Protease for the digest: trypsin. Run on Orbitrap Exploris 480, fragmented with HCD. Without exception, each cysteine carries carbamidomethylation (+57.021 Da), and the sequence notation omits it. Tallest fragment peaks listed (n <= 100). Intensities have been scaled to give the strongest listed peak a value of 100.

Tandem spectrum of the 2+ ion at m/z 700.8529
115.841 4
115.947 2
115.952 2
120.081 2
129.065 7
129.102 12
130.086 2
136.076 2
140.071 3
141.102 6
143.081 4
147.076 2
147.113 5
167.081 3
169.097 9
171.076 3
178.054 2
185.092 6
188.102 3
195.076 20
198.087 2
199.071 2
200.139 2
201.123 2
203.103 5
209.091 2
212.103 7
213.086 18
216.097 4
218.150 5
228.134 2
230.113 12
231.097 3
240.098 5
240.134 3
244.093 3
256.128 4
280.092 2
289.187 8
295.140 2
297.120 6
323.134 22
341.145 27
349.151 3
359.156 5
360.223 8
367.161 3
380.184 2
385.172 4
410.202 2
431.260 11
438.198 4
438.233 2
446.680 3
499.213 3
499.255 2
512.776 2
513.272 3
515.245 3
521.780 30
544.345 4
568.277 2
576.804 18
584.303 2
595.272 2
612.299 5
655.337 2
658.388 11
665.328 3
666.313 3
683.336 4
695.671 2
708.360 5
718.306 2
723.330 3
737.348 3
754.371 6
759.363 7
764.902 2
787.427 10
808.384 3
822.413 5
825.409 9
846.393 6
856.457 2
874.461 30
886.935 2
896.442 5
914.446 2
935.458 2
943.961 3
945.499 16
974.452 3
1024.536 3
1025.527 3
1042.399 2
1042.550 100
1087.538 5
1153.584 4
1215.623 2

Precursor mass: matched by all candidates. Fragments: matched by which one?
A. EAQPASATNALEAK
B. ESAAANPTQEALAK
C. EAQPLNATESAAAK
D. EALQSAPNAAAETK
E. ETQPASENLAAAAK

E - ETQPASENLAAAAK.

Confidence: 0.99
Peak identities:
  1042.550 y_11
  521.780 y_11++
  874.461 y_9
  341.145 b_3-H2O
  213.086 b_2-H2O
  576.804 y_12-H2O++
  945.499 y_10
  129.102 y_1-H2O
  230.113 internal TQ
  431.260 y_5
  658.388 y_7
  787.427 y_8
  169.097 internal PA
  360.223 y_4
  289.187 y_3
  212.103 internal TQ-H2O
  141.102 internal PA-CO
  147.113 y_1
  218.150 y_2
  612.299 internal PASENL
  359.156 b_3
  203.103 a_2
  216.097 internal EN-CO
  438.198 b_4-H2O
  544.345 y_6
  1153.584 y_12-NH3
  385.172 internal PASE
  143.081 internal AA
  256.128 internal PAS
  1025.527 y_11-NH3
  1024.536 y_11-H2O
  231.097 b_2
  499.213 internal PASEN
  244.093 internal EN
  512.776 y_11-H2O++
  201.123 y_2-NH3
  856.457 y_9-H2O
  200.139 y_2-H2O
  228.134 internal NL
  130.086 y_1-NH3